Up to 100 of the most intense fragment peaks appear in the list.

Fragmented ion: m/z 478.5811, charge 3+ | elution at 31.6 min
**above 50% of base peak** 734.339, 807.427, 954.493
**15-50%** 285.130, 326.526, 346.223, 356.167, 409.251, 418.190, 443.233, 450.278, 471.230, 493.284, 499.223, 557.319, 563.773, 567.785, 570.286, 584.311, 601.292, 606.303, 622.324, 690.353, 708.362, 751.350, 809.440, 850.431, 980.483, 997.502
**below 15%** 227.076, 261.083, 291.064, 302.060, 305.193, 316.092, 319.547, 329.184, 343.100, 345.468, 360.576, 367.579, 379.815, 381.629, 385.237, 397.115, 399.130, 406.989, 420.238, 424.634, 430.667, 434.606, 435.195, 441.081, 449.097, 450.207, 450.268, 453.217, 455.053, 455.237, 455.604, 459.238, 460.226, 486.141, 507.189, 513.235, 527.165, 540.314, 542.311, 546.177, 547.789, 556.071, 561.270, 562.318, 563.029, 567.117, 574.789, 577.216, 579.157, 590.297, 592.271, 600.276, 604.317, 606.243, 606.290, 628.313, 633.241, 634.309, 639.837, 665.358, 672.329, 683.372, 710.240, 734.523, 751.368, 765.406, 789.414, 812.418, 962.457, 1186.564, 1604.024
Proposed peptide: LVSHFVEEFK(+43.01)R
ID confidence: 90%
PTMs: carbamylation on K10
Cleavages seen: 7 of 10
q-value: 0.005
Residues the ladder does not order: L1-S3, K10-R11
Fragment ions:
| m/z | ion |
|---|---|
| 346.223 | y2 |
| 493.284 | y3 |
| 622.324 | y4 |
| 751.368 | y5 |
| 850.431 | y6 |
| 997.502 | y7 |
| 567.785 | y8^2 |
| 584.311 | b5 |
| 683.372 | b6 |
| 812.418 | b7 |
| 471.230 | b8^2 |
| 329.184 | y2-NH3 |
| 604.317 | y4-H2O |
| 734.339 | y5-NH3 |
| 980.483 | y7-NH3 |

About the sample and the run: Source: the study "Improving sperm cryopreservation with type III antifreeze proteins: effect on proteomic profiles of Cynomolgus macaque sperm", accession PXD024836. The peptides come from proteins digested with trypsin. The measurements were made on timsTOF Pro.